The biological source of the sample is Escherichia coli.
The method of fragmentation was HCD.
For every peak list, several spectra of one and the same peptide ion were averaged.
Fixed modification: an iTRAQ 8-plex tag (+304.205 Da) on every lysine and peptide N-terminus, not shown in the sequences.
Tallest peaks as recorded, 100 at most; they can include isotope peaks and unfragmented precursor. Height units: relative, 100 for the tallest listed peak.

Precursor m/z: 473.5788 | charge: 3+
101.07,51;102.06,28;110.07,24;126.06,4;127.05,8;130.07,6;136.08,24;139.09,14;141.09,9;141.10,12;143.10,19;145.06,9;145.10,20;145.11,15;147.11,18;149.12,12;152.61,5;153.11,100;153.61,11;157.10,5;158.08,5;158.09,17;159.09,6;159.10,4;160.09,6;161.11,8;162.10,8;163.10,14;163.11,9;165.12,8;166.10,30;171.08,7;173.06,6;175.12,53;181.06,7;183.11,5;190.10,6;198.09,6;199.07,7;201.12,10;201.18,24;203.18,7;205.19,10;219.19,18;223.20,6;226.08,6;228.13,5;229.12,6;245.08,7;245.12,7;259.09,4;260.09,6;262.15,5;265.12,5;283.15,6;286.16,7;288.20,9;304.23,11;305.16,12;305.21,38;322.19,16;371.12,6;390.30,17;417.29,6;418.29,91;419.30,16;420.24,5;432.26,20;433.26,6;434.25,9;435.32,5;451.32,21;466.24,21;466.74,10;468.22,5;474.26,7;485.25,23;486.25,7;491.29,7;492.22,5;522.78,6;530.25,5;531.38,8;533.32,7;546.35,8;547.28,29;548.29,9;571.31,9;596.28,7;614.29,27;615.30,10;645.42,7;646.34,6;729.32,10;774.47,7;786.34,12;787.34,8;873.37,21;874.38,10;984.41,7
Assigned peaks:
y1 +R	175.12
y2 +F	322.19
y3 +Y	485.25
y4 +E	614.29
y5 +D	729.32
y6 +G	786.34
y7 +S	873.37
b1 +L	418.29
b2 +Q	546.35
y1-17	158.09
y2-17	305.16
y3-17	468.22
y4-18	596.28
y8-17	984.41
y8-18^2	492.22
a1	390.30
internal SGD	260.09
imm. Q	101.07
imm. E	102.06
imm. Y	136.08
cleaved tag	305.21
b1+i	419.30
y3+i	486.25
y4+i	615.30
y6+i	787.34
y7+i	874.38
Ranking:
#1 LQSGDEYFR [confident]
Elemental formula: C56[13C]7H95N16[15N]O20; Calculated mass: 1417.7144 Da; Matched intensity: 40%; Taxon: Escherichia coli; Order taken from the database: none